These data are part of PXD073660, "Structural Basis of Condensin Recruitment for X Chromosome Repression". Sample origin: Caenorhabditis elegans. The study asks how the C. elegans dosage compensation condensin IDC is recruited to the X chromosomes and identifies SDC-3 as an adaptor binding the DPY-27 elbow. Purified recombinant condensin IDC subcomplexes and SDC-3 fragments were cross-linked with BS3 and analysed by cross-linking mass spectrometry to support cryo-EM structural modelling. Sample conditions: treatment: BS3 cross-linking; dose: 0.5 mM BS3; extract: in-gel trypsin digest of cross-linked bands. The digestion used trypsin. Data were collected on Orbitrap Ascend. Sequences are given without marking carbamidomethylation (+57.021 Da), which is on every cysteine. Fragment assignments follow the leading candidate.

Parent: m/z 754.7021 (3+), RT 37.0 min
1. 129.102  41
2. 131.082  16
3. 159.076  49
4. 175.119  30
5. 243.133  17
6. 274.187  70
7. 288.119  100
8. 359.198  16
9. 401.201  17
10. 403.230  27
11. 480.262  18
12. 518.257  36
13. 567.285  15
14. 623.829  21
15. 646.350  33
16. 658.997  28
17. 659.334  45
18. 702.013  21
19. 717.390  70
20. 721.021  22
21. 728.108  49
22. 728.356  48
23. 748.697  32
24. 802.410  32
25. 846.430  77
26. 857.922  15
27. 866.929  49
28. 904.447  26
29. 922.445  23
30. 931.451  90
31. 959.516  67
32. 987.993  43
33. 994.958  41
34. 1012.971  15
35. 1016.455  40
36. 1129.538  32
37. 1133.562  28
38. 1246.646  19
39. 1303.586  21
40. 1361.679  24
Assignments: none made
Sequences that fit: unknown
Neutral mass: 2261.084 Da